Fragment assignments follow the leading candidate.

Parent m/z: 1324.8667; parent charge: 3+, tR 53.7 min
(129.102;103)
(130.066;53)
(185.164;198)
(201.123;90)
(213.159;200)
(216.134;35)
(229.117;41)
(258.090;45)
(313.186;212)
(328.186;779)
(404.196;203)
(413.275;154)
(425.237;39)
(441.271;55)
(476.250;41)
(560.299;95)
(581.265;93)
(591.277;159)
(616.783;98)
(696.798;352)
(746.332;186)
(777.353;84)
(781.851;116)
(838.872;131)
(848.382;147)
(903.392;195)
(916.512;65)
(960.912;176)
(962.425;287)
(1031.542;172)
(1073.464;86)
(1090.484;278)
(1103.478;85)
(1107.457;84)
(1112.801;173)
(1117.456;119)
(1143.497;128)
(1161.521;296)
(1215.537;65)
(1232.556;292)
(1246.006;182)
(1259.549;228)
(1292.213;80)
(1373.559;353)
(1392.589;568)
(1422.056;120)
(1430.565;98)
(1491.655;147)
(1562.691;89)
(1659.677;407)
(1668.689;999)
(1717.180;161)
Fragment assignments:
m/z 404.196: y3 +PC[Carbamidomethyl]K
m/z 560.299: y4 +R
m/z 848.382: y6 +C[Carbamidomethyl]Q
m/z 962.425: y7 +N
m/z 1090.484: y8 +Q
m/z 1161.521: y9 +A
m/z 581.265: y9²⁺
m/z 1232.556: y10 +A
m/z 616.783: y10²⁺
m/z 1392.589: y11 +C[Carbamidomethyl]
m/z 696.798: y11²⁺
m/z 1491.655: y12 +V
m/z 746.332: y12²⁺
m/z 1562.691: y13 +A
m/z 781.851: y13²⁺
m/z 838.872: y14²⁺ +N
m/z 903.392: y15²⁺ +E
m/z 960.912: y16²⁺ +D
m/z 213.159: b2 +VL
m/z 328.186: b3 +D
m/z 441.271: b4 +I
m/z 916.512: b8
m/z 1031.542: b9 +D
m/z 129.102: y1-H2O
m/z 1073.464: y8-NH3
m/z 1215.537: y10-NH3
m/z 1117.456: y19-H3PO4²⁺
m/z 1246.006: y22-H3PO4²⁺
m/z 185.164: a2
m/z 413.275: a4
m/z 1292.213: prec-H3PO4³⁺
m/z 201.123: internal LD-CO
m/z 216.134: internal SK
m/z 229.117: internal LD
m/z 258.090: internal PC[Carbamidomethyl]
m/z 313.186: internal PSK
m/z 476.250: internal PSKY
m/z 591.277: internal PSKYD
m/z 777.353: internal PSKYDW
Top hit: VLDIPSKYDWS[Phospho]GAEES[Phospho]DDENAVC[Carbamidomethyl]AAQNC[Carbamidomethyl]QRPC[Carbamidomethyl]K 98%
Chemical formula: C157H244N46O65P2S3
Monoisotopic mass: 3971.5839 Da
Precursor mass error: -1.4 ppm
Bond coverage: 18 of 32
Source protein: Lysine-specific demethylase 5A (KDM5A, P29375)

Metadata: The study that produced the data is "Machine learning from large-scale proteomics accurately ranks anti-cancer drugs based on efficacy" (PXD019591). Sampled organism(s): Homo sapiens. Conditions of this sample: material: cancer cell line. The proteins were cleaved with trypsin. The peptides were measured on Q Exactive Plus.